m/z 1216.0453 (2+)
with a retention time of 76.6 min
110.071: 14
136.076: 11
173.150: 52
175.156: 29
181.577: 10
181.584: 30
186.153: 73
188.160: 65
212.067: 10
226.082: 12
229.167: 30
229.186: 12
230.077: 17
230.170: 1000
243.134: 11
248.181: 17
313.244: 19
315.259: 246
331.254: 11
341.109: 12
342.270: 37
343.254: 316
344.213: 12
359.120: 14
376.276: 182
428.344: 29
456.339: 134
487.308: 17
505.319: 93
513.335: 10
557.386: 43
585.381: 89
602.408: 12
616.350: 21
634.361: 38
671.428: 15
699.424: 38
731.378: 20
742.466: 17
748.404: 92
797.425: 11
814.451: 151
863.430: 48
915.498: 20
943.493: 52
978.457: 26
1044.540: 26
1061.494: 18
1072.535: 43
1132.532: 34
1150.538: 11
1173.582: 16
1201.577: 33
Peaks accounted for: y1 376.28, y2 505.32, y3 634.36, y4 748.40, y5 863.43, y6 978.46, b1 343.25, b2 456.34, b3 585.38, b4 699.42, b5 814.45, b6 943.49, b7 1072.54, b8 1201.58, y2-H2O 487.31, y3-H2O 616.35, y4-NH3 731.38, y7-H3PO4 1061.49, y8-H3PO4 1132.53, b5-NH3 797.43, a1 315.26, a2 428.34, a3 557.39, a4 671.43, a6 915.50, a7 1044.54, a8 1173.58, int ND 230.08, int LE 243.13, int END-H2O 341.11, int END 359.12, cleaved tag 230.17
Candidates:
1. [TMT6plex]-ILENDEEEAT[Phospho]DDNEEK[TMT6plex] [0.99]
PTMs: a TMT 6/10/11-plex tag on the N-terminus, phosphorylation on T10 and a TMT 6/10/11-plex tag on K16 | Formula: C91[13C]8H158N21[15N]2O45P | Calculated monoisotopic mass: 2430.0729 Da | Explained intensity: 85% | Cleavages seen: 14 of 15 | Protein: Kelch domain-containing protein, putative (PF3D7_1468100, Q8IKF6) | Position in protein: 2496-2511 | Measured neutral mass: 2430.076 Da

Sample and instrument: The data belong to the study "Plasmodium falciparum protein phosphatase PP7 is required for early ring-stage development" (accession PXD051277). The analysed material came from Plasmodium falciparum 3D7. The sample: strain: 3D7 DiCre PP7-HA:loxP; material: schizonts (saponin-lysed parasite pellet); medium: RPMI 1640 with Albumax II in human erythrocytes; extract: SMOAC phosphopeptide enrichment, basic reversed-phase fractionation; tmt channels: vehicle (DMSO) vs rapamycin-induced PP7 disruption, 5 each; fraction: fraction 4. Proteolysis: trypsin. Spectra from Orbitrap Eclipse, fragmentation method HCD.